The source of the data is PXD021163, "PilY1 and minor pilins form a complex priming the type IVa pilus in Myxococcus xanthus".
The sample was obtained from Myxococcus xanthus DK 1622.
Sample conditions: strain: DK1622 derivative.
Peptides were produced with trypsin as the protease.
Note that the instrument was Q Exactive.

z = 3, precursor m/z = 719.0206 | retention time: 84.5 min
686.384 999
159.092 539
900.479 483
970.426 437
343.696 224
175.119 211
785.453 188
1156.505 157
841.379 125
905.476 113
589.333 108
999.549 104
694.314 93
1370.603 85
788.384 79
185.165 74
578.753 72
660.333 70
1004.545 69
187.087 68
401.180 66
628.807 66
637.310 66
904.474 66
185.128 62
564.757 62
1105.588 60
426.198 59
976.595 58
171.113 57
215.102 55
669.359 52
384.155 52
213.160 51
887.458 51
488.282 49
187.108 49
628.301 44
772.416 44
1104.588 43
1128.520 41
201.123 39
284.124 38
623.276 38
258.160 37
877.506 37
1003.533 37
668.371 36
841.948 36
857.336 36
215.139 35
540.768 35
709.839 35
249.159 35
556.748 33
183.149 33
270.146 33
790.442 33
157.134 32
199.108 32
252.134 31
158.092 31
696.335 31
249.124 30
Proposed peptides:
#1 LGAEHDAFEWVDVPTALER | high, 99%
Modified residues: none
Monoisotopic mass: 2154.0382 Da
Precursor error: +0.8 ppm
Explained intensity: 71%
Organism: Myxococcus xanthus
Precursor neutral mass: 2154.040 Da
Order not fixed by the main ion series: L1-G2, A3-D6, A16-E18
Interpreted peaks: [(157.134, "AL-CO internal"), (158.092, "y1-NH3"), (159.092, "W immonium"), (171.113, "b2"), (175.119, "y1"), (185.128, "AL internal"), (187.108, "VD-CO internal"), (199.108, "PT internal"), (215.102, "VD internal"), (252.134, "PTA-H2O internal"), (270.146, "PTA internal"), (343.696, "y6++"), (401.180, "WVD internal"), (488.282, "y4"), (578.753, "b10++"), (589.333, "y5"), (623.276, "b6"), (668.371, "y6-H2O"), (669.359, "y6-NH3"), (686.384, "y6"), (694.314, "b7"), (785.453, "y7"), (841.379, "b8"), (900.479, "y8"), (970.426, "b9"), (999.549, "y9"), (1156.505, "b10"), (1370.603, "b12")]